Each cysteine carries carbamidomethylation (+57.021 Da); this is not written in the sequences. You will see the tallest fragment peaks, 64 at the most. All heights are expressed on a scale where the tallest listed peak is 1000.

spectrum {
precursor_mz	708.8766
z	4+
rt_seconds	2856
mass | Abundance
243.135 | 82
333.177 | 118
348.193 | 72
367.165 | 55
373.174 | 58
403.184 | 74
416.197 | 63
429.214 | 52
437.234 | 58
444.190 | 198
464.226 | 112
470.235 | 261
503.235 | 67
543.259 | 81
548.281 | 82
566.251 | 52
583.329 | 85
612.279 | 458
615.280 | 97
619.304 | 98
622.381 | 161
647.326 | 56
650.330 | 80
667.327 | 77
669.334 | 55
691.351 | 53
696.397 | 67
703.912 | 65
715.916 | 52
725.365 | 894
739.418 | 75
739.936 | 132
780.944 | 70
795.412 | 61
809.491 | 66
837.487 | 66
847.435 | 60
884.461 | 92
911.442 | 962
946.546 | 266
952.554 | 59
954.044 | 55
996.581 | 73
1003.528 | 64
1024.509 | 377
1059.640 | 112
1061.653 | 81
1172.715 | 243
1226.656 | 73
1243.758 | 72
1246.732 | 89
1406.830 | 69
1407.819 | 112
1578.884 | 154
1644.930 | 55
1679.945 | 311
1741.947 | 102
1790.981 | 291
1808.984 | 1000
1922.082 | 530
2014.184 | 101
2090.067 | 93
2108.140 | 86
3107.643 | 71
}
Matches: {"M[+15.9949]PQAPALWIETTAYALLHLLLHEGK": "75%", "MP[+15.9949]QAPALWIETTAYALLHLLLHEGK": "15%"}
The doubt is over which residue is modified.
Fragment assignments, taking the likeliest candidate:
ion	m/z
y3	333.177
y4	470.235
y5	583.329
y6	696.397
y7	809.491
y8	946.546
y9	1059.640
y10	1172.715
y11	1243.758
y11²⁺	622.381
y12	1406.830
y12²⁺	703.912
y13²⁺	739.418
y14	1578.884
y15	1679.945
y16	1808.984
y17	1922.082
y18	2108.140
b4	444.190
b6	612.279
b7	725.365
b8	911.442
b9	1024.509
y14-H2O²⁺	780.944
y16-H2O	1790.981
b6-CH4SO	548.281
b18-H2O²⁺	1003.528
a4	416.197
internal IE	243.135
internal YAL	348.193
internal ETTA	403.184
internal WIE	429.214

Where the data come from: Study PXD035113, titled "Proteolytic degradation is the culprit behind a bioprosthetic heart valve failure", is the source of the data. Source organism: Homo sapiens. The digestion used trypsin. Instrument used: maXis.